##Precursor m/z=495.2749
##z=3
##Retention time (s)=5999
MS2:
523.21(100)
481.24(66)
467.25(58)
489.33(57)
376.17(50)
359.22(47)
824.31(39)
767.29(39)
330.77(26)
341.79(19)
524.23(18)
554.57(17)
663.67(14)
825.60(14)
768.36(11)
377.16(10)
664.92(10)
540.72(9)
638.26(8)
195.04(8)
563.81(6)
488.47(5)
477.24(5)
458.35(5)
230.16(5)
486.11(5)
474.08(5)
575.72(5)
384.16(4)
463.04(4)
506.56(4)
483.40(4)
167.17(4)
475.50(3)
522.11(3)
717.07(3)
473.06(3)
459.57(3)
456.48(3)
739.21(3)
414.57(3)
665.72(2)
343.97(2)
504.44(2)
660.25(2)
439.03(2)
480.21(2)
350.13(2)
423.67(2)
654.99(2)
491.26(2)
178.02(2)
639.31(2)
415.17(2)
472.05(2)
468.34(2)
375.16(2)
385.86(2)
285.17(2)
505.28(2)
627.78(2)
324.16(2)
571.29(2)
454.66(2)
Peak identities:
376.17	y1 +K[+229.1629]
523.21	y2 +F
660.25	y3 +H
330.77	y3++
359.22	y4++ +G
423.67	y5++ +E
491.26	b2 +[+229.1629]-NF
638.26	b3 +F
767.29	b4 +E
384.16	b4++
824.31	b5 +G
481.24	b6++ +H
554.57	b7++ +F
489.33	precursor-H2O+++
377.16	y1 isotope
524.23	y2 isotope
639.31	b3 isotope
768.36	b4 isotope
Best candidate: [+229.1629]-NFFEGHFK[+229.1629]
Estimated confidence: 99%
PTMs: a TMT 6/10/11-plex tag on the N-terminus and a TMT 6/10/11-plex tag on K8
Molecular formula: C66[13C]8H104N14[15N]2O16
Share of listed intensity explained: 67%
Backbone bonds with an ion: 6 of 7
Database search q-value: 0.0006
Protein: Gem (Nuclear organelle) associated protein 4 (Gemin4, Q6P6L6)
Organism: Mus musculus
Observed mass: 1482.803 Da
Order not fixed by the main ion series: N1-F2

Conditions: Species in the dataset: Homo sapiens and Mus musculus. Recorded for this sample: material: hippocampus; tmt channels: Ubqln2 knockout and wild type littermates mixed; method: TMT10-plex SPS-MS3, Orbitrap Fusion; fraction: 5. Proteolytic enzyme: trypsin. Fragmentation mode: CID. Fragment tolerance: 0.5 m/z.